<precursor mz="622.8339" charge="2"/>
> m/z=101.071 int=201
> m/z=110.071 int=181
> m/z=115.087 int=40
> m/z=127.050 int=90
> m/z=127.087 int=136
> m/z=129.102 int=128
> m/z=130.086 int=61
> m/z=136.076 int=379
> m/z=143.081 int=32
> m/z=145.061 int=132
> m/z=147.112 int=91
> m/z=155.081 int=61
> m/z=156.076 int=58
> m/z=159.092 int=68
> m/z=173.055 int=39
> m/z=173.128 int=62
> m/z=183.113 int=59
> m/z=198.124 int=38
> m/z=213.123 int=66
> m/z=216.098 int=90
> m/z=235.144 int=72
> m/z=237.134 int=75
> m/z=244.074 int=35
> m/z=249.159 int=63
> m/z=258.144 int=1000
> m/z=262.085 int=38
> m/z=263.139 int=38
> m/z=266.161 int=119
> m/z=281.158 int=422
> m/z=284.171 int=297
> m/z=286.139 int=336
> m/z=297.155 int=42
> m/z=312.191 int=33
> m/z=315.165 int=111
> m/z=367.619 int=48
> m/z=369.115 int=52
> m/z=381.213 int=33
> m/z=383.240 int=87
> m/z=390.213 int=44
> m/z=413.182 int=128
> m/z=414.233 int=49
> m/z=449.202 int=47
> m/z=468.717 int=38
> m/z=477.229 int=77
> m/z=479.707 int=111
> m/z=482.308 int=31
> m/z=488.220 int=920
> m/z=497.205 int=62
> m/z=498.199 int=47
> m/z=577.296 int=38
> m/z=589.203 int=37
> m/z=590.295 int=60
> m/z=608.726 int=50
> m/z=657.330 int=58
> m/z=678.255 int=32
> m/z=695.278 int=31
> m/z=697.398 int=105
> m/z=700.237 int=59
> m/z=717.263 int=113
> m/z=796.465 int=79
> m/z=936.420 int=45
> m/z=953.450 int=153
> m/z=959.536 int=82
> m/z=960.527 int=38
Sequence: [Carbamidomethyl]-DLYVSQVVHK [more likely than not, 70%]; or D[Carbamidomethyl]LYVSQVVHK [less likely, 20%]
Positional isomers that this scan does not fully resolve.
Labelled peaks (first sequence):
101.071	imm. Q
110.071	imm. H
129.102	y1-H2O
130.086	y1-NH3
136.076	imm. Y
145.061	a1
147.112	y1
173.055	b1
258.144	a2
266.161	y2-H2O
284.171	y2
286.139	b2
297.155	VSQ-H2O internal
315.165	VSQ internal
383.240	y3
414.233	VSQV internal
449.202	b3
482.308	y4
697.398	y6
796.465	y7
959.536	y8

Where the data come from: Derived from Rattus norvegicus. Conditions of this sample: method: nanoLC-MS/MS, data-dependent acquisition, label-free. For digestion, trypsin was used.